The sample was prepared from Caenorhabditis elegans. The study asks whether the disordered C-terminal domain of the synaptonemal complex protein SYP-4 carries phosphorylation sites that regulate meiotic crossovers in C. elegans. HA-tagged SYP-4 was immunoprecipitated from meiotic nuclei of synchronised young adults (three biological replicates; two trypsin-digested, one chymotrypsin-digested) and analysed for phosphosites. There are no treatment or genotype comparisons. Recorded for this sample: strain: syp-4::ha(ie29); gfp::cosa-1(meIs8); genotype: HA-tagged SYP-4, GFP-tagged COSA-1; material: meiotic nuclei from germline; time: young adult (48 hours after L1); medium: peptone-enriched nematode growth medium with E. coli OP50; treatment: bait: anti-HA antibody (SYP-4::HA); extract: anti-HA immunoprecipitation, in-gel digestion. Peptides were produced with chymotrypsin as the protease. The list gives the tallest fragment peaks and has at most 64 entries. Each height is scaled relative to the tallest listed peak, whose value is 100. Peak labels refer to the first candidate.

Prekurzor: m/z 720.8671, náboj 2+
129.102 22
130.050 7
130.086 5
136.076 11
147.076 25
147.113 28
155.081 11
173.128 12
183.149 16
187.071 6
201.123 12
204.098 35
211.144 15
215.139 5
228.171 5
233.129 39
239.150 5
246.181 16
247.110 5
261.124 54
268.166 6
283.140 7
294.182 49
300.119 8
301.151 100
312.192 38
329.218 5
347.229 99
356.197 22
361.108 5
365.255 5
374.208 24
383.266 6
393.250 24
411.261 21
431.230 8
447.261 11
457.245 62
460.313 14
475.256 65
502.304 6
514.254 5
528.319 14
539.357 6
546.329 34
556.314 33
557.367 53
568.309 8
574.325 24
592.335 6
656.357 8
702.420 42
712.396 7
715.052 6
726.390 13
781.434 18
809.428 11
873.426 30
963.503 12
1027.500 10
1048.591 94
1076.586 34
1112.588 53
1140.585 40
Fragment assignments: {"301.15": "y3", "1112.59": "a12", "1140.59": "b12", "204.10": "y2", "1076.59": "b12-64", "873.43": "b9", "147.08": "y1", "726.39": "b8", "963.50": "b11-64", "809.43": "b9-64", "1027.50": "b11", "568.31": "y6", "130.05": "y1-17", "283.14": "y3-18", "187.07": "y2-17", "514.25": "b11(2+)", "239.15": "b2-17"}
Sequence: VRTPSGGAM[Oxidation]PGLPGQ
Match confidence: 0.90
Mods: oxidation on M9
Precursor error: +0.4 ppm
Share of listed intensity explained: 27%
Backbone bonds with an ion: 6 of 14
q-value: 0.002
Residues whose order the peaks leave open: V1-A8, P10-G11